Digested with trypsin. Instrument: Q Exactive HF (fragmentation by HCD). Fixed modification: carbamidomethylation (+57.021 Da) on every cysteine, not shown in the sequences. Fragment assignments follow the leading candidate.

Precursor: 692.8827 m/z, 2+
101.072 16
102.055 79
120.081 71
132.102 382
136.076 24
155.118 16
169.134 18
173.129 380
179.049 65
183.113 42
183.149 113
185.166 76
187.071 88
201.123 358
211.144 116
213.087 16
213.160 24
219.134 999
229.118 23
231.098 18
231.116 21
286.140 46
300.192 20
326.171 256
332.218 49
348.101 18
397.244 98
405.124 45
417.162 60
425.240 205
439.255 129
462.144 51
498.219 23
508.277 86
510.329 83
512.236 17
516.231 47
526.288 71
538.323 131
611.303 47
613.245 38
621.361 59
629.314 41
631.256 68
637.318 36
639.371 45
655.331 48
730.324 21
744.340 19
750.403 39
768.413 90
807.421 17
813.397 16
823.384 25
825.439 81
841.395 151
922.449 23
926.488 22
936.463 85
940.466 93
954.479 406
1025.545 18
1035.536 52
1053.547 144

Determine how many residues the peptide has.
Peptide length = 13 residues.

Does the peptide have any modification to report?
The answer is no.

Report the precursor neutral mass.
1383.751 Da, where the mass equals 2 times (m/z − 1.00728).

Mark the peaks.
y1 +L (132.102), y2 +S (219.134), y3 +I (332.218), b2 +LP (211.144), b4 +ID (439.255), b5 +V (538.323), b6 +T (639.371), b7 +E (768.413), b8 +G (825.439), b9 +E (954.479), b10 +V (1053.547), y2-H2O (201.123), b6-H2O (621.361), b7-H2O (750.403), b8-H2O (807.421), b9-H2O (936.463), b10-H2O (1035.536), a2 (183.149), a5 (510.329), a9 (926.488), a10 (1025.545), internal VI-CO (185.166), internal EG (187.071), internal TE-H2O (213.087), internal VI (213.160), internal ID (229.118), internal TE (231.098), internal GEV (286.140), internal VIS (300.192), internal PID (326.171), internal TEGE (417.162), internal PIDV (425.240), internal PIDVT (526.288), internal PIDVTE (655.331), imm E (102.055)

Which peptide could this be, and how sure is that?
LPIDVTEGEVISL (98%)

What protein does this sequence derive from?
Polypyrimidine tract-binding protein 1 (PTBP1, P26599), residues 66 to 78.